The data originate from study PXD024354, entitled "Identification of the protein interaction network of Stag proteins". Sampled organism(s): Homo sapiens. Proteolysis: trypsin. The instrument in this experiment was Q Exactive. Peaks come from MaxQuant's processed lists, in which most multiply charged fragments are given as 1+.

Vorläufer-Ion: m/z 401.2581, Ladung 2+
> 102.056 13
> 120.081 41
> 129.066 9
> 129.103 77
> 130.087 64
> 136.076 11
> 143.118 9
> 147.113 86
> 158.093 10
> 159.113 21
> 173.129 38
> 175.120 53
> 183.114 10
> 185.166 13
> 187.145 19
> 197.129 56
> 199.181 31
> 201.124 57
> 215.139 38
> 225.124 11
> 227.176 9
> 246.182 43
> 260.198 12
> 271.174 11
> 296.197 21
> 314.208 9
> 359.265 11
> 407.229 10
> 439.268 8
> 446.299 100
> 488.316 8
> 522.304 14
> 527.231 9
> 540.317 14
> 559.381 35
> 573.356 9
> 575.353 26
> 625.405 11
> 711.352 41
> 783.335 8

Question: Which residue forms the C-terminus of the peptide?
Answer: K = lysine.

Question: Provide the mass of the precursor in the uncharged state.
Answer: 800.502 Da = 2 × (m/z − 1.00728).

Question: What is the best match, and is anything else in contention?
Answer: ELISLVK
Assignment confidence: 85%

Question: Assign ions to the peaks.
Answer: 102.06: a_1; 129.10: y_1-H2O; 130.09: y_1-NH3; 147.11: y_1; 215.14: a_2; 225.12: b_2-H2O; 246.18: y_2; 296.20: LIS-H2O internal; 314.21: LIS internal; 359.27: y_3; 446.30: y_4; 559.38: y_5